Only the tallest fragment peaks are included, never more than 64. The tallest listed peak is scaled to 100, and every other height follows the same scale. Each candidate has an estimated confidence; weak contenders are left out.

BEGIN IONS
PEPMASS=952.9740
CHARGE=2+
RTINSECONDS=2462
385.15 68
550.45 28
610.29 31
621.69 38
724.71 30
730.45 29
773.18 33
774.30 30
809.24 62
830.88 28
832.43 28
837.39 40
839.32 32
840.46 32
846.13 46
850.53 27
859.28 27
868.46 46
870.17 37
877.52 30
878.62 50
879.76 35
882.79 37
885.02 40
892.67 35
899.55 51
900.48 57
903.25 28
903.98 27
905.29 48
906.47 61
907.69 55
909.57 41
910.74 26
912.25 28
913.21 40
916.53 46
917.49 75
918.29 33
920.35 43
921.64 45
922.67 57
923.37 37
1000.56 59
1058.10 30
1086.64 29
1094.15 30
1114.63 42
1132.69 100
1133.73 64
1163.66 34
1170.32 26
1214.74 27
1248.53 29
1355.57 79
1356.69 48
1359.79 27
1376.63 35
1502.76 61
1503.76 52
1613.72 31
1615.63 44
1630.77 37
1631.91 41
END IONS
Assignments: y9 1132.69, b11 1355.57, y9+i 1133.73, b12 1502.76, b8 1000.56, b12+i 1503.76, b11+i 1356.69, y7 905.29, y13^2 846.13, b9 1114.63, b13+i 1631.91, b13 1630.77, y11 1376.63, a9 1086.64, y4 550.45, y11-NH3 1359.79
What it could be:
  LTQE[+57.0215]EDARNQLFQQK 0.55
  [+57.0215]-LTQEEDARNQLFQQK 0.10
Observed mass: 1903.933 Da

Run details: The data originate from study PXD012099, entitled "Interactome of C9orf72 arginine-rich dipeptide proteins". The sample derives from Drosophila melanogaster. The study identifies in vivo interaction partners of the toxic C9orf72 arginine-rich dipeptide repeat proteins (polyGR, polyPR) in adult Drosophila neurons. Tagged dipeptide proteins were expressed in adult neurons and purified by tandem affinity purification for LC-MS/MS, with polyGA as negative control and three independent replicates. Protease for the digest: trypsin. Instrument: LTQ Orbitrap Velos; fragmentation: CID. Fragment m/z values are accurate only to about 0.5.